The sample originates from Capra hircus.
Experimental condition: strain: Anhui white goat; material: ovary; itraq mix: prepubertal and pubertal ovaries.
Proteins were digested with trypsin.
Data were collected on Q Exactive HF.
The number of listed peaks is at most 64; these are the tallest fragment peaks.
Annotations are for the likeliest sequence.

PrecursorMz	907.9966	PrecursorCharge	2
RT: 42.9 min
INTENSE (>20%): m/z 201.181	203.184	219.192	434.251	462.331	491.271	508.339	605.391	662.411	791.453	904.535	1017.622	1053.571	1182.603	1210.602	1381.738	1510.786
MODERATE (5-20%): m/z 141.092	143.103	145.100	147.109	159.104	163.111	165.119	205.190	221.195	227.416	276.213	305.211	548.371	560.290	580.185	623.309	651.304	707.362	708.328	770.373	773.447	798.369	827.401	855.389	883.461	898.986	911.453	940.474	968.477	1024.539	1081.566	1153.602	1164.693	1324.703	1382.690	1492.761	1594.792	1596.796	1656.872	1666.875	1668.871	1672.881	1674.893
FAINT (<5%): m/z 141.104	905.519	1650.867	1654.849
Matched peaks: 548.371 is y2+ | 605.391 is y3+ | 791.453 is y4+ | 904.535 is y5+ | 1017.622 is y6+ | 1164.693 is y7+ | 1324.703 is y8+ | 1381.738 is y9+ | 434.251 is b1+ | 491.271 is b2+ | 651.304 is b3+ | 798.369 is b4+ | 911.453 is b5+ | 1024.539 is b6+ | 1210.602 is b7+ | 773.447 is y4-H2O+ | 623.309 is a3+ | 770.373 is a4+ | 883.461 is a5+ | 1182.603 is a7+ | 898.986 is p-H2O++ | 305.211 is intact tag
Peptide call: (+304.21)-EGC(+57.02)FLLE(+57.02)GPK(+304.21)
Conf.: 65%